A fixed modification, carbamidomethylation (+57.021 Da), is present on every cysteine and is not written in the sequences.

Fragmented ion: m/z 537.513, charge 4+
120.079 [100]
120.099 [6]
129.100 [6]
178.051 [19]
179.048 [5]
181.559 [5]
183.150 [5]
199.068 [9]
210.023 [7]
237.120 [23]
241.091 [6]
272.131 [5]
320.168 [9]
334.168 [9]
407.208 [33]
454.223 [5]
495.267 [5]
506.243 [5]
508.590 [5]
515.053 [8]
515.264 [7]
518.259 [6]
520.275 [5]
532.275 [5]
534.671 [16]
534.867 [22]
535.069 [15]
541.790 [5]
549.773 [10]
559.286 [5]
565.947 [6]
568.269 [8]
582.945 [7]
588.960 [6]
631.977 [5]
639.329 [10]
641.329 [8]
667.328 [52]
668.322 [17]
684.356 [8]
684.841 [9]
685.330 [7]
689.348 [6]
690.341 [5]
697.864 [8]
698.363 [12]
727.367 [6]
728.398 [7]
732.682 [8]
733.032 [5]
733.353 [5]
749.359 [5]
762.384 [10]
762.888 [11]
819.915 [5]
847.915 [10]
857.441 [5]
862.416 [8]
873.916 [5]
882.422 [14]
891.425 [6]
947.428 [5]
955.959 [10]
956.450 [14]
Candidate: KGMHGGVPGGKQFIENGSEFA - 90%
Mods: none | Molecular formula: C94H143N27O29S | Intensity explained: 47% | Cleavages seen: 9 of 20 | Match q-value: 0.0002 | Protein match: Extracellular glycoprotein lacritin (LACRT, Q9GZZ8) | Position in protein: 104-124 | Organism: Homo sapiens
Assignments: 120.079 (F immonium) | 667.328 (b7) | 237.120 (y2) | 882.422 (b18-H2O++) | 698.363 (b14++ 13C) | 762.888 (b15++ 13C) | 639.329 (a7) | 762.384 (b15++) | 955.959 (b19++) | 847.915 (b17++) | 334.168 (b7++) | 641.329 (b13++) | 568.269 (b6) | 697.864 (b14++) | 518.259 (internal QFIE) | 891.425 (b18++) | 689.348 (b14-NH3++) | 947.428 (b19-NH3++) | 559.286 (b12-NH3++) | 508.590 (b15+++) | 454.223 (b4)

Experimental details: In terms of species, the sample is from Homo sapiens. Endogenous (native) tear fluid peptides were profiled to characterise circulating O-glycopeptides and how O-glycan proximity affects proteolytic cleavage. Tear fluid from two individual donors and one pooled sample was analysed label-free without enzymatic digestion. Experimental condition: material: tear fluid; extract: endogenous peptides (10 kDa filtrate). The peptides were not produced by a protease digestion step. Which instrument and fragmentation? Orbitrap Eclipse and HCD.